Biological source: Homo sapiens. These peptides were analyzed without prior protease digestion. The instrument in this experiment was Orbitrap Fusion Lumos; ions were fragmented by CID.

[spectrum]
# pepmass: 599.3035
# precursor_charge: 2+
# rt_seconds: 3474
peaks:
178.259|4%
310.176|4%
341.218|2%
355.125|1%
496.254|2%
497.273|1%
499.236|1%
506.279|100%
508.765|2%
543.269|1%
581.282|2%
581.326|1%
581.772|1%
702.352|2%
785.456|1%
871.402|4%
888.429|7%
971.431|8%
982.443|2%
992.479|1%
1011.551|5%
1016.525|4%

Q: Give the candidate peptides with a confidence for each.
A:
#1 ILNDM(+15.99)VWKY - 99%

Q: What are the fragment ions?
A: 310.176 (y2), 496.254 (y3), 971.431 (y7), 341.218 (b3), 702.352 (b6), 888.429 (b7), 1016.525 (b8), 508.765 (b8++), 871.402 (b7-NH3)

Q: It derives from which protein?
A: Mediator of RNA polymerase II transcription subunit 23 (MED23, Q9ULK4), residues 849 to 857.

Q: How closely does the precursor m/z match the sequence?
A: That is an error of +2.1 ppm, since the calculated m/z is 599.3023.

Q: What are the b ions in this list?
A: b3, b6, b7 and b8.